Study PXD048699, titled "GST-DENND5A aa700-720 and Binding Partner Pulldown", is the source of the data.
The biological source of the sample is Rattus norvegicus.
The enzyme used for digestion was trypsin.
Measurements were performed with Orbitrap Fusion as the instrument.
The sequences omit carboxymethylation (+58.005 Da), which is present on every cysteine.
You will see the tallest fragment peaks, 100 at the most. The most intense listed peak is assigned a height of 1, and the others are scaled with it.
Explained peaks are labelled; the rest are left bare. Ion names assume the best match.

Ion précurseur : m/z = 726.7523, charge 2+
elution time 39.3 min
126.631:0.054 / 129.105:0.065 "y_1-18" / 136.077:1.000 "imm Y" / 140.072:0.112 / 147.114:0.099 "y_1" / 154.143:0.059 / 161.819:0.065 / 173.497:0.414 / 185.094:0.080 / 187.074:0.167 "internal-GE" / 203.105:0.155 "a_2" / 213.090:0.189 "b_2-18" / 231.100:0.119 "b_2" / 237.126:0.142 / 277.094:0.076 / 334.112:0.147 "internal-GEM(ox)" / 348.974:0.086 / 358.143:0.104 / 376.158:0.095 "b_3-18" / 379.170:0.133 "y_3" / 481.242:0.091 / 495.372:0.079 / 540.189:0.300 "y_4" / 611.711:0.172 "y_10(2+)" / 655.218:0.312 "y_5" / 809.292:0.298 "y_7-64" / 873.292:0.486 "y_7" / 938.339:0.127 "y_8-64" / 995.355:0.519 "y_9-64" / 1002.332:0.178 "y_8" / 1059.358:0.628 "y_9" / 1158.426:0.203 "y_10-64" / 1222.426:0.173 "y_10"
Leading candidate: ETYGEM(ox)ADCCAK
Confidence: confident
PTMs: oxidation on M6
Theoretical neutral mass: 1451.4891 Da
Matched intensity: 80%
Bond coverage: 8 of 11
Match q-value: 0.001
Observed mass: 1451.490 Da
Stretches of unproven order: E1-T2, M6-A7, C10-A11